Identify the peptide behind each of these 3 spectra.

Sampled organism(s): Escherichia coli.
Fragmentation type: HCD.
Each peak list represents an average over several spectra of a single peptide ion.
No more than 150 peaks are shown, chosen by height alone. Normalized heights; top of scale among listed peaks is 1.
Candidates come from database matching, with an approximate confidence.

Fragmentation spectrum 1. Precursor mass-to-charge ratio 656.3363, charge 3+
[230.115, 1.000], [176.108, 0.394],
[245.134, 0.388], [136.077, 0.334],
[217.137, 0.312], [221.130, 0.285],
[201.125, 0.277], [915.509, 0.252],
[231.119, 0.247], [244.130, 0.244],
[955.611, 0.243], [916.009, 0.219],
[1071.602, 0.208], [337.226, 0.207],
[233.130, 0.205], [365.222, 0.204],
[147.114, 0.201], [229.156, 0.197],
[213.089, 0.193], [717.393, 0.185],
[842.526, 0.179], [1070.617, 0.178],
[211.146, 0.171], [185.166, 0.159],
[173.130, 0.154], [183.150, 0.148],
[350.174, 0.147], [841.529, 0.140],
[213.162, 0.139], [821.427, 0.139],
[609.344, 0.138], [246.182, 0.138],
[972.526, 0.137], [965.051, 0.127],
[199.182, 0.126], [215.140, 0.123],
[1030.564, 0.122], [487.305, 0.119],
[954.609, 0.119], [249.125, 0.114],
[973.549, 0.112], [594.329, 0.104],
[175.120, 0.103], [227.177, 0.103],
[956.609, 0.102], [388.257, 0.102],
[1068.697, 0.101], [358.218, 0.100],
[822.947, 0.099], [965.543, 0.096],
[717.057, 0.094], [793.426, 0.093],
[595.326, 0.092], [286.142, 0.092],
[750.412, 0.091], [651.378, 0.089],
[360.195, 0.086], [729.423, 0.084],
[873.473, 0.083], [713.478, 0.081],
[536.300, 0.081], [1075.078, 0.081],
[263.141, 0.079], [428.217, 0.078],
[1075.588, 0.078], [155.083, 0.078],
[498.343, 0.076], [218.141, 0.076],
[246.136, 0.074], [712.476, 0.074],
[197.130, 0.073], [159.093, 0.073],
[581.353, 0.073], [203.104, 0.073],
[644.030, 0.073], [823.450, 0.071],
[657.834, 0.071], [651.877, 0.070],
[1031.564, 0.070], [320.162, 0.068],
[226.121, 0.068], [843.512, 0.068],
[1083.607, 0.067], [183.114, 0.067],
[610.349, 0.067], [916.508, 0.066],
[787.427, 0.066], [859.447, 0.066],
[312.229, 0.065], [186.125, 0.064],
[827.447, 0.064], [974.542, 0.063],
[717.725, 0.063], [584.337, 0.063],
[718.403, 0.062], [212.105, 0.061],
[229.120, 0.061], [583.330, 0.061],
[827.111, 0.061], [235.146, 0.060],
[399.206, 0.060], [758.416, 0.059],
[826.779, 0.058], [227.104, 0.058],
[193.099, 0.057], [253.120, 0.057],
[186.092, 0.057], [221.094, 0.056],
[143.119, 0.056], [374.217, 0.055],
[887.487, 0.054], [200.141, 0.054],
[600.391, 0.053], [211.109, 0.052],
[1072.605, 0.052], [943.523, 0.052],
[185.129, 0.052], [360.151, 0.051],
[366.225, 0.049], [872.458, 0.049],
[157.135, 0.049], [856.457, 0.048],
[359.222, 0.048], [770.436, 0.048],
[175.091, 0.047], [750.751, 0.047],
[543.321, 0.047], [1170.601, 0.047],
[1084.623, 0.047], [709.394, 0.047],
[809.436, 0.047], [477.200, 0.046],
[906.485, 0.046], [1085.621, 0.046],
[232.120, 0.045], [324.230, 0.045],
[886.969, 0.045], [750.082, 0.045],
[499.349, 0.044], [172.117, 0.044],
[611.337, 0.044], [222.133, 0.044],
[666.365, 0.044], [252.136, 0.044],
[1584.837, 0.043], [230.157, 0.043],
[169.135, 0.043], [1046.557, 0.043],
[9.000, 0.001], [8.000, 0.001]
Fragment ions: y1 at 175.120, y3 at 374.217, y4 at 487.305, y5 at 600.391, y6 at 729.423, y6²⁺ at 365.222, y8 at 973.549, y9 at 1030.564, b2 at 201.125, y7-NH3 at 859.447, b2-H2O at 183.114, a2 at 173.130, a3 at 320.162, immonium Y at 136.077, y8 13C at 974.542, y9 13C at 1031.564
Hits: {"SLM(ox)PYSEIGPFELLQAR": "85%"}
Theoretical neutral mass: 1965.9870 Da | Intensity explained: 12%

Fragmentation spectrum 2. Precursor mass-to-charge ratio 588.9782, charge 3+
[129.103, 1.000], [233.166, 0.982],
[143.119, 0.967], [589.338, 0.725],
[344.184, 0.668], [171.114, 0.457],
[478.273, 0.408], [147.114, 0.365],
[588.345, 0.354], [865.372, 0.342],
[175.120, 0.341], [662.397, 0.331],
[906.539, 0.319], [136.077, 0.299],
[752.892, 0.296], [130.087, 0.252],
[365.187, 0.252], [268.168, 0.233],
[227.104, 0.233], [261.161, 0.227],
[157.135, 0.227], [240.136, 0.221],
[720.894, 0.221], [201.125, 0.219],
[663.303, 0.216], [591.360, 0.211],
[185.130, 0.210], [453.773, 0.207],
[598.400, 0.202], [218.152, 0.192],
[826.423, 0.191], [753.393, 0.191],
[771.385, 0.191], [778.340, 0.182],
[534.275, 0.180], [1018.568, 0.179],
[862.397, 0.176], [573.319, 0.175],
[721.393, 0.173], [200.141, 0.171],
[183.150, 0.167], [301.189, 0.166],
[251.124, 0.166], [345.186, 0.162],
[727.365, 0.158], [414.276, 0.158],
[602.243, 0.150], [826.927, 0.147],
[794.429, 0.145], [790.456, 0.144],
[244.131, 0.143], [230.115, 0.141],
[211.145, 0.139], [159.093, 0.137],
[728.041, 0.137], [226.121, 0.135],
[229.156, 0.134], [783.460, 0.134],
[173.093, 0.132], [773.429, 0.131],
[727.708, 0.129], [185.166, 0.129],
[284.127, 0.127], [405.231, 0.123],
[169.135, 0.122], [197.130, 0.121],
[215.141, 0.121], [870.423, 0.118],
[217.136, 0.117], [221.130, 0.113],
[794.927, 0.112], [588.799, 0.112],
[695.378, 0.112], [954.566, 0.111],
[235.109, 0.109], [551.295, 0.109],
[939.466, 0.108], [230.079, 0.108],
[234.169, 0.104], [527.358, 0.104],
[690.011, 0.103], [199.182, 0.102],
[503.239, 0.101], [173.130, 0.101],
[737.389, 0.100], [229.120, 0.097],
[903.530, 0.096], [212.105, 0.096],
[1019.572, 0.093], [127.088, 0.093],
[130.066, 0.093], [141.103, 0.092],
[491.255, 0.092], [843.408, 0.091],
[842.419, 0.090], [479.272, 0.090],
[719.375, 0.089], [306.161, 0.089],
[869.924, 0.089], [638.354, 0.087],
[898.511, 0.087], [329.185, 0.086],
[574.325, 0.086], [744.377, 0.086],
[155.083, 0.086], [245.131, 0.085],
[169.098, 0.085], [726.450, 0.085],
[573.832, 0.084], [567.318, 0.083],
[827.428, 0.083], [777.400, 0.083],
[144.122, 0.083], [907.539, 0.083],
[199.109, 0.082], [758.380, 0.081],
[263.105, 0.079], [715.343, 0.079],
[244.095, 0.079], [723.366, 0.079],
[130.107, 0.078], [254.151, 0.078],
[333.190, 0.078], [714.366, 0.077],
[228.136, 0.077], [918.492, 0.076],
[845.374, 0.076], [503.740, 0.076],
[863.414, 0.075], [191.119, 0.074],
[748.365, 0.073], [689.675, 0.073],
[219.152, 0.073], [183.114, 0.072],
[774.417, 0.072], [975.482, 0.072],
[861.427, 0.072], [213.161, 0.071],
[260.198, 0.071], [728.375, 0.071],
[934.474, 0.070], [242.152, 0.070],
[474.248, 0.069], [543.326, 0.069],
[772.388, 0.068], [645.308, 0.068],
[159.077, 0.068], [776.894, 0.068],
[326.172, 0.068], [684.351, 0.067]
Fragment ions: y3 at 365.187, y4 at 478.273, y5 at 591.360, y6 at 662.397, y7 at 790.456, y8 at 903.530, y9 at 1018.568, y10²⁺ at 573.832, y11²⁺ at 638.354, y12²⁺ at 695.378, y13²⁺ at 752.892, y14²⁺ at 826.423, b2 at 261.161, b7 at 862.397, b8 at 975.482, y7-NH3 at 773.429, y13-NH3²⁺ at 744.377, b5-NH3 at 602.243, b7-NH3 at 845.374, a2 at 233.166, a2 13C at 234.169, y4 13C at 479.272, y10²⁺ 13C at 574.325, y13²⁺ 13C at 753.393, y14²⁺ 13C at 826.927, y14²⁺ 13C2 at 827.428, b7 13C at 863.414, y9 13C at 1019.572
Hits: {"LFDNEKDIQAILTAK(mmts)": "99%"}
Theoretical neutral mass: 1763.9128 Da | Intensity explained: 22%

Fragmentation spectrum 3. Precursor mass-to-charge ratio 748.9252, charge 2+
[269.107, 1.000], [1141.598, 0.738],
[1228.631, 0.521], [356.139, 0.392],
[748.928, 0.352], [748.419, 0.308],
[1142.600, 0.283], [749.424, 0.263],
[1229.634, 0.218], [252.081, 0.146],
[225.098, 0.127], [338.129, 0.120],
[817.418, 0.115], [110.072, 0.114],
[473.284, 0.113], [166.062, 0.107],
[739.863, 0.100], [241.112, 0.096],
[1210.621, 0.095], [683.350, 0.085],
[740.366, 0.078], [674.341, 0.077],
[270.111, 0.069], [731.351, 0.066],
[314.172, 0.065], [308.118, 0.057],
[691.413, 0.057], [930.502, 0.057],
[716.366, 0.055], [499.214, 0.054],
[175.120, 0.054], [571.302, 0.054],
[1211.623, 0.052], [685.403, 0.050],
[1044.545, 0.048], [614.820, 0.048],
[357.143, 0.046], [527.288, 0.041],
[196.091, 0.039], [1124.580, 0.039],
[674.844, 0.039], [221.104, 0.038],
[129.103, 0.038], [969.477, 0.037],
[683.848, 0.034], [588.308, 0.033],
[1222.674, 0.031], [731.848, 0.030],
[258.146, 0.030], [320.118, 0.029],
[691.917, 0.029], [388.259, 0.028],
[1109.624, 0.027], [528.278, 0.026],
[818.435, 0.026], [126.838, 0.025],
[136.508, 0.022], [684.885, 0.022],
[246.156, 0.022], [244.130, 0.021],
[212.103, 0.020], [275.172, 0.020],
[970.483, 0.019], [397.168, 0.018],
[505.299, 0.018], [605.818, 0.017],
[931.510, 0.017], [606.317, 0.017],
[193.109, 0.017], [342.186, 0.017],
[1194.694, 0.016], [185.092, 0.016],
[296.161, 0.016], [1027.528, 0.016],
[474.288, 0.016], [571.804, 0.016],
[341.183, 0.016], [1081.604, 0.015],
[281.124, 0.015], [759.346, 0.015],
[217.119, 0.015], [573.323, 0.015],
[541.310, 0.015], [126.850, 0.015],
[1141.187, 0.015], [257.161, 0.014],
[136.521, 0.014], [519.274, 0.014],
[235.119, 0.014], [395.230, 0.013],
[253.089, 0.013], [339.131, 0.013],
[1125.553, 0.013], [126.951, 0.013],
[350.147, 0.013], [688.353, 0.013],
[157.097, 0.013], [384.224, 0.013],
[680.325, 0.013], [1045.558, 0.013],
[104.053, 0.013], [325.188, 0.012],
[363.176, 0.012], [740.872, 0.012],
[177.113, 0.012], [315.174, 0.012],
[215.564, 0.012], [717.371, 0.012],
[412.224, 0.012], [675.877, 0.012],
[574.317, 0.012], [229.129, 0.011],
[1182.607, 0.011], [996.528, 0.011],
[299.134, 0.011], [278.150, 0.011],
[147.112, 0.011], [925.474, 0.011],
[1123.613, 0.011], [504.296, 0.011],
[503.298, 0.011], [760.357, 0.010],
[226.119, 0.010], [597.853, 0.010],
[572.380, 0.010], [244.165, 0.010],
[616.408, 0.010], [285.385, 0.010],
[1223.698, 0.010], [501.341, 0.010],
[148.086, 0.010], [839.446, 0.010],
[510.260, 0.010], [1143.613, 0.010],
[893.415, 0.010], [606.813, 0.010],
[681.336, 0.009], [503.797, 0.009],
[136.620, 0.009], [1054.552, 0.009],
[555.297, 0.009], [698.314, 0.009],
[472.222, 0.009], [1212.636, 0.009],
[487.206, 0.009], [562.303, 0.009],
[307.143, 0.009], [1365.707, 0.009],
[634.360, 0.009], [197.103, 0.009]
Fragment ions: y1 at 147.112, y2 at 275.172, y3 at 388.259, y4 at 501.341, y5 at 572.380, y12²⁺ at 691.413, b4 at 472.222, b6 at 698.314, b8 at 925.474, b9 at 996.528, b10 at 1109.624, b10²⁺ at 555.297, b11 at 1222.674, b12²⁺ at 675.877, y1-H2O at 129.103, y2-H2O at 257.161, y2-NH3 at 258.146, a10 at 1081.604, a11 at 1194.694, prec²⁺ at 748.928, y12²⁺ 13C at 691.917, prec²⁺ 13C at 749.424
Hits: {"DAREPEKVALLQK": "90%"}
Theoretical neutral mass: 1495.8358 Da | Intensity explained: 12%